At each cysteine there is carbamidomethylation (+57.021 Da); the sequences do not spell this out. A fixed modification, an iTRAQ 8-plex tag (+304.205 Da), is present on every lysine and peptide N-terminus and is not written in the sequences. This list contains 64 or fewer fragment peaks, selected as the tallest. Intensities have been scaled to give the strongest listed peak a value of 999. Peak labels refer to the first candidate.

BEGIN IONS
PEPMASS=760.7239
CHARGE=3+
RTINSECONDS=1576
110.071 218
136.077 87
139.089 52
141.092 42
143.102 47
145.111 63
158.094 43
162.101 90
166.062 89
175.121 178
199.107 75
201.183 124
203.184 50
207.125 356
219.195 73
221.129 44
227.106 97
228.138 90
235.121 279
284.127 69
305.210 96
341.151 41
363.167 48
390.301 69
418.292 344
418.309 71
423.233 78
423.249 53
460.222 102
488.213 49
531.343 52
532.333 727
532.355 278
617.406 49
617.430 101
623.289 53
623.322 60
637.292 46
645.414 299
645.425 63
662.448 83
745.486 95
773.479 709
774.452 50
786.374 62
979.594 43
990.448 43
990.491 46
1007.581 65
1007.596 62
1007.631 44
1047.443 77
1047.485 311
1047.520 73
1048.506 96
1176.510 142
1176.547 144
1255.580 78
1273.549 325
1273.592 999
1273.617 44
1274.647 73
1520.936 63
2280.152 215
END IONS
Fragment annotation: 175.121 (y1), 423.233 (y3), 623.322 (y5), 786.374 (y6), 990.448 (y8), 1047.485 (y9), 1176.547 (y10), 1273.592 (y11), 637.292 (y11²⁺), 418.292 (b1), 532.333 (b2), 645.425 (b3), 773.479 (b4), 1007.596 (b6), 158.094 (y1-NH3), 1255.580 (y11-H2O), 390.301 (a1), 617.430 (a3), 745.486 (a4), 979.594 (a6), 2280.152 (precursor), 488.213 (int(PEGGF)), 110.071 (H immonium), 136.077 (Y immonium), 305.210 (tag ion)
Proposed peptides:
1) LNLQPHPEGGFYAETFR: 99%
PTMs: only the fixed ones
Formula: C98[13C]7H154N27[15N]O29
Calculated monoisotopic mass: 2279.1642 Da
Precursor mass error: -6.3 ppm
Share of listed intensity explained: 56%

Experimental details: Taxon: Arachis hypogaea. The sample: run type: fraction series; material: shell; extract: high-pH reversed-phase peptide fraction; itraq channels: mixed treatment conditions. The proteins were cleaved with trypsin. Which instrument? TripleTOF 5600.